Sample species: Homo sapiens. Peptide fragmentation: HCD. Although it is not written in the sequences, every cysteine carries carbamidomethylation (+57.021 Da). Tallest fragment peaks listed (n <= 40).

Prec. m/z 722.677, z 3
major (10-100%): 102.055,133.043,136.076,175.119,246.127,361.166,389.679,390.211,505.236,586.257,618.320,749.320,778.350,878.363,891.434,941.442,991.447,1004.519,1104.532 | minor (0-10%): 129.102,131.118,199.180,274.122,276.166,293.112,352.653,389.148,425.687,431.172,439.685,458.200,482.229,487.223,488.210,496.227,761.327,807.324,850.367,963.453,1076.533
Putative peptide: [Acetyl]-NKADRDQYELLCLDNTR [99%]
Formula: C89H144N28O33S
Organism: Homo sapiens
Precursor neutral mass: 2165.009 Da
Order taken from the database: N1-K2, A3-E9
Interpreted peaks: 102.055 imm E; 133.043 imm C(cam); 136.076 imm Y; 175.119 y1+; 246.127 int. LC-CO; 274.122 int. LC; 276.166 y2+; 293.112 int. YE; 389.148 int. CLD; 389.679 y6++; 390.211 y3+; 458.200 int. ADRD; 487.223 y4-H2O+; 488.210 y4-NH3+; 505.236 y4+; 618.320 y5+; 761.327 y6-NH3+; 778.350 y6+; 891.434 y7+; 941.442 y15++; 1004.519 y8+